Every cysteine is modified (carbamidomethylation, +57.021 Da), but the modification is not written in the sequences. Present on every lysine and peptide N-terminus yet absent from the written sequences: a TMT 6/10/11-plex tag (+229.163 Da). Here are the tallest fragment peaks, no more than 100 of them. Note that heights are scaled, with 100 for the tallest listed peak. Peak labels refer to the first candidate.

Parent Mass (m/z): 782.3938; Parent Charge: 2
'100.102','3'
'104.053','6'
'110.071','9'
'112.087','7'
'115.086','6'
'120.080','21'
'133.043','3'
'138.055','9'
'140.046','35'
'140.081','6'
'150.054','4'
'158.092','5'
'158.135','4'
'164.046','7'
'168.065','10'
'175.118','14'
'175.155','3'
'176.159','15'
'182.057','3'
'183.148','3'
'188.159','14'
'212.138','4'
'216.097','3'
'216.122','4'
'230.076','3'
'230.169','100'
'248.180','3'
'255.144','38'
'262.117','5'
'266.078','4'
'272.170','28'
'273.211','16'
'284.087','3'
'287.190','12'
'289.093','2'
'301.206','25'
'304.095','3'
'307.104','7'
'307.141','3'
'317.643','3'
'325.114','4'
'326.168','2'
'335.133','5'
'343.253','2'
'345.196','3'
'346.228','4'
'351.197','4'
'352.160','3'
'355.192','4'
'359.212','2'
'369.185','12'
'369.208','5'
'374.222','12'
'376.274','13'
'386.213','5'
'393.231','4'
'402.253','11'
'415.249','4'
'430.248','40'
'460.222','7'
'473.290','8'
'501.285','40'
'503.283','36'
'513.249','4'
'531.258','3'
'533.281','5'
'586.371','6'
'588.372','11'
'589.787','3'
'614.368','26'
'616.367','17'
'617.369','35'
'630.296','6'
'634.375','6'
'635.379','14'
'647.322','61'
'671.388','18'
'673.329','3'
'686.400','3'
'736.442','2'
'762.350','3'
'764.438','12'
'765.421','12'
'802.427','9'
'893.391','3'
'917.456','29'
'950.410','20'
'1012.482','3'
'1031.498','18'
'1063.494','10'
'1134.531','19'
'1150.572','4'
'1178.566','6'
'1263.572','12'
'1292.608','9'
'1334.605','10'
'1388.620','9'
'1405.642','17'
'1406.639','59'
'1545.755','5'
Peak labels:
m/z 104.053: imm(M)
m/z 112.087: imm(R-NH3)
m/z 120.080: imm(F)
m/z 158.092: y1-NH3
m/z 175.118: y1
m/z 230.076: int. DN
m/z 230.169: whole tag
m/z 255.144: y2-NH3
m/z 262.117: int. NF
m/z 272.170: y2
m/z 273.211: a1
m/z 301.206: b1
m/z 304.095: int. GMD
m/z 369.185: y3-NH3
m/z 386.213: y3
m/z 402.253: a2
m/z 430.248: b2
m/z 473.290: a3
m/z 501.285: b3
m/z 533.281: y4
m/z 586.371: a4
m/z 614.368: b4
m/z 630.296: y5-NH3
m/z 647.322: y5
m/z 671.388: b5
m/z 762.350: y6
m/z 802.427: b6
m/z 893.391: y7
m/z 917.456: b7
m/z 950.410: y8
m/z 1031.498: b8
m/z 1063.494: y9
m/z 1134.531: y10
m/z 1150.572: a9
m/z 1178.566: b9
m/z 1263.572: y11
m/z 1292.608: b10
Peptide: AEAIGMDNFNPR
Match confidence: secure, 99%
Other candidates: none found
Molecular formula: C64[13C]4H107N18[15N]O21S | Mass error: +1.0 ppm | Explained intensity: 55% | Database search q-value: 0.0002 | Source protein: Protein kinase domain-containing protein (NEMVEDRAFT_v1g94990, A7RVU0) | Location: 49-60 | Protein's organism: Nematostella vectensis

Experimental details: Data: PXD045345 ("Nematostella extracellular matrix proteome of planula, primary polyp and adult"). The material is from Nematostella vectensis. Conditions of this sample: material: decellularized mesoglea (extracellular matrix). Proteolysis: trypsin. Data were collected on Q Exactive.